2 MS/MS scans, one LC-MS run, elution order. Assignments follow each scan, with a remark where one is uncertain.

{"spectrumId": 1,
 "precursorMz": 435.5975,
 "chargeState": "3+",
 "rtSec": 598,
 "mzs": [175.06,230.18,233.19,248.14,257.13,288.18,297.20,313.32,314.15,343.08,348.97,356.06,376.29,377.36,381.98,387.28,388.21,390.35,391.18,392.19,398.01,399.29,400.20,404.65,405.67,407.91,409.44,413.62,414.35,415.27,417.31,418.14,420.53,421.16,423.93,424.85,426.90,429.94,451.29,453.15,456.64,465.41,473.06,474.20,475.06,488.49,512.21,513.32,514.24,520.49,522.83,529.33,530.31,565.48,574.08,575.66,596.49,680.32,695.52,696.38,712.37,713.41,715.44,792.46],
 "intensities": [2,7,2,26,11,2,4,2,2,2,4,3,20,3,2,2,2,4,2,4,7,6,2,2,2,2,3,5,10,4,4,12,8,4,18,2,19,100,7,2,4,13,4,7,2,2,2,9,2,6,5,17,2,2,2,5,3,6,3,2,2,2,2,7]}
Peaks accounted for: none
Best match: unassigned

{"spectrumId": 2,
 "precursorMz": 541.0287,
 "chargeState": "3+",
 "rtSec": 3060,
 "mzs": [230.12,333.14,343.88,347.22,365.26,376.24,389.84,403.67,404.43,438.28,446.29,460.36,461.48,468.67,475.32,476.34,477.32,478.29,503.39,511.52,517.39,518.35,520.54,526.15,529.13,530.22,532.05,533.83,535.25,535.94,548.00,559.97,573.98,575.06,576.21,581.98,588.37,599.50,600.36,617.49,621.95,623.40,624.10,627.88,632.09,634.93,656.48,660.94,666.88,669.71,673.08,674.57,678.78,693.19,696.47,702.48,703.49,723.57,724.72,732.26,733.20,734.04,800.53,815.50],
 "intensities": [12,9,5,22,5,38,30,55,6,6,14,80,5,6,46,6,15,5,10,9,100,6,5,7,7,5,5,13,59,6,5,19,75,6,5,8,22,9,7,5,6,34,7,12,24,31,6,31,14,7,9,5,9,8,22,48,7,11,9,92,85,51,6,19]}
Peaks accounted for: none
Best match: not identified

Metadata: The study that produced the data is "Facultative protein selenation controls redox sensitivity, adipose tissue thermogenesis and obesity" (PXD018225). The sample derives from Mus musculus. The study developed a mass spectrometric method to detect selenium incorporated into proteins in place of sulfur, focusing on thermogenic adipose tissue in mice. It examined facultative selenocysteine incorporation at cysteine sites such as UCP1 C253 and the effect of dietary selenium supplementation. Digested with trypsin. The fragmentation method was CID, and the measurements were made on LTQ Orbitrap Velos. Fragments were measured at unit resolution, so match them within 0.5 m/z.